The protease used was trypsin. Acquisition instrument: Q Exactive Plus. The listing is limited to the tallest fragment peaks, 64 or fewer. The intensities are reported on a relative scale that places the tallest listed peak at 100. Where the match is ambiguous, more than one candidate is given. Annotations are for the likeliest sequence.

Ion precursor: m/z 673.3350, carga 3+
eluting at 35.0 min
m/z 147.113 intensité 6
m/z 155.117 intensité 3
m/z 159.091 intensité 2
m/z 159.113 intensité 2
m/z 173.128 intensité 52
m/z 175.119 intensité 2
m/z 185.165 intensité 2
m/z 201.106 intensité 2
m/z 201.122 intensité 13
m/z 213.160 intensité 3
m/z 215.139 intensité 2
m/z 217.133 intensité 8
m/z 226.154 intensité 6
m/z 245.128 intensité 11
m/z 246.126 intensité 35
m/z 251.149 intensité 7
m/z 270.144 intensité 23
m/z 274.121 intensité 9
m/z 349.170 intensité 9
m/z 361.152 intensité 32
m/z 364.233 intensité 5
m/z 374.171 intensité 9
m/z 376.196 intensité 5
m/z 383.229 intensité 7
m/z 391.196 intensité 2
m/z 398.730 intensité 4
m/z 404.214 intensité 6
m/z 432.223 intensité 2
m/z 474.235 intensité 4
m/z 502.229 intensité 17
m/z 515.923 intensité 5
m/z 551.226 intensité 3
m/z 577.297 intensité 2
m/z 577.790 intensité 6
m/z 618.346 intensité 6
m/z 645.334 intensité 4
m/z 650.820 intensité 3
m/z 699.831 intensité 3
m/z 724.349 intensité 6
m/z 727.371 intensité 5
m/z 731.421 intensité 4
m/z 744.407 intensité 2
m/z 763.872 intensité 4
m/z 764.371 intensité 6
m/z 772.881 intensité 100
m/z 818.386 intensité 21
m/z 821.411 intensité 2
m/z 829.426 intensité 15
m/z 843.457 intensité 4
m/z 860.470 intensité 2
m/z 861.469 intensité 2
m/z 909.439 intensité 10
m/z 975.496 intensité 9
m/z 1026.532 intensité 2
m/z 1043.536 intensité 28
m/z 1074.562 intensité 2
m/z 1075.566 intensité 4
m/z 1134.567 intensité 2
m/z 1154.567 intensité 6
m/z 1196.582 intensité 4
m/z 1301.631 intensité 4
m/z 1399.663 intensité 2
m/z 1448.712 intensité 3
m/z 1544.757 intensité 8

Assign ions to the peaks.
147.113 = y1, 173.128 = a2, 201.122 = b2, 217.133 = PF-CO internal, 226.154 = PK internal, 245.128 = PF internal, 246.126 = LC[+57.0215]-CO internal, 274.121 = LC[+57.0215] internal, 349.170 = y3, 361.152 = b3, 374.171 = PFE internal, 474.235 = b4, 502.229 = PFEQ internal, 551.226 = y5, 577.297 = y11-H2O++, 577.790 = y11-NH3++, 650.820 = y12++, 724.349 = y13++, 727.371 = PFEQPK internal, 763.872 = y14-H2O++, 764.371 = y14-NH3++, 772.881 = y14++, 818.386 = y8, 829.426 = y15++, 909.439 = y16++, 1043.536 = y10, 1154.567 = y11-NH3, 1544.757 = y14

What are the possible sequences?
- SLC[+57.0215]IPFEQPKPGISDSDK, 0.99
Further peaks fit a co-eluting peptide: IHIPPPSAQVDEITIAGEK (3+, m/z 672.36): 251.149 = b2, 364.233 = b3, 404.214 = y4, 618.346 = y6, 860.470 = y8, 975.496 = y9, 1074.562 = y10